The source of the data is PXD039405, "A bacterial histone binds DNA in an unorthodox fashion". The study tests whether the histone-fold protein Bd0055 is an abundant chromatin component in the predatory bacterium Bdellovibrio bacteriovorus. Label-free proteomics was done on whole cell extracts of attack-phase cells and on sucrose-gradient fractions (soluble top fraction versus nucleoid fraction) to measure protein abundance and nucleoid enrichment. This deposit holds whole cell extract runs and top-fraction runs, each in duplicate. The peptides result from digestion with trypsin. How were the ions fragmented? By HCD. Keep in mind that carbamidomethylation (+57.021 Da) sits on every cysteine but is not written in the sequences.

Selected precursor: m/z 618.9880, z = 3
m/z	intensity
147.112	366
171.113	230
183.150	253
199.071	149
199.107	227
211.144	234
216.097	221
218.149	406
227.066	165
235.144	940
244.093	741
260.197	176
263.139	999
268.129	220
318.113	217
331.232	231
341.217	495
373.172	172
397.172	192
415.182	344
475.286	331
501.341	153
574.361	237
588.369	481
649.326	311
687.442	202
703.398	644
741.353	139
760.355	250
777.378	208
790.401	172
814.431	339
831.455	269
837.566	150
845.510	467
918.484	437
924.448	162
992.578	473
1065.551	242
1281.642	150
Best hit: VYLPTSEFSQDSGLIAK
Reliability: near certain
Other candidates: nothing close
Formula: C84H131N19O28 | Error: +0.6 ppm | Matched intensity: 59% | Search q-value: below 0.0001 | Protein's organism: Bdellovibrio bacteriovorus | Neutral mass: 1853.942 Da
Identified fragments:
m/z 263.139: b2
m/z 235.144: a2
m/z 703.398: y7
m/z 588.369: y6
m/z 918.484: y9
m/z 218.149: y2
m/z 147.112: y1
m/z 415.182: internal PTSE
m/z 814.431: y8-NH3
m/z 831.455: y8
m/z 183.150: internal LP-CO
m/z 1065.551: y10
m/z 211.144: internal LP
m/z 331.232: y3
m/z 171.113: internal GL
m/z 199.107: internal PT
m/z 216.097: internal SQ
m/z 790.401: b7
m/z 373.172: internal DSGL
m/z 501.341: y5
m/z 1281.642: y12
Probably mixed in: DQFGTLVSQLK, charge 2, m/z 618.34; its peaks: b2 244.093, y2 260.197, y4 475.286, y6 687.442, y8 845.510, y9 992.578